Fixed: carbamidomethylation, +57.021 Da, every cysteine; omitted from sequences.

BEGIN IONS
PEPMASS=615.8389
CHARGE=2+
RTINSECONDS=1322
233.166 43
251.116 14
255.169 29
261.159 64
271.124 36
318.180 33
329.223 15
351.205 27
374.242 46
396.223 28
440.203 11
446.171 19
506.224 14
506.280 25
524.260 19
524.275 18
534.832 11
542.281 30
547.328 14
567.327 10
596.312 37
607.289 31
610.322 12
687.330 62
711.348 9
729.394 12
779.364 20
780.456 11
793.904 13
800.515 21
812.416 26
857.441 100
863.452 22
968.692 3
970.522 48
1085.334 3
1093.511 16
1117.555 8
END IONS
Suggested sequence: LFLGIYYVDK
Conf.: 0.99
Other candidates: none in contention
Modifications: none; Formula: C62H91N11O15; Calculated mass: 1229.6696 Da; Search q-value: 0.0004; From protein: Probable family 17 glucosidase SCW10 (SCW10, Q04951); Organism: Saccharomyces cerevisiae
Assignments:
524.275: y4
687.330: y5
857.441: y7
970.522: y8
261.159: b2
374.242: b3
233.166: a2
318.180: int. FLG

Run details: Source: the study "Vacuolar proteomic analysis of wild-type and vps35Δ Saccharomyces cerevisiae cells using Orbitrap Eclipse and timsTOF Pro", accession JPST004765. The analysed material came from Saccharomyces cerevisiae. The sample: strain: BY4741; material: isolated vacuoles; genotype: vps35 deletion; time: stationary phase. Digested with trypsin.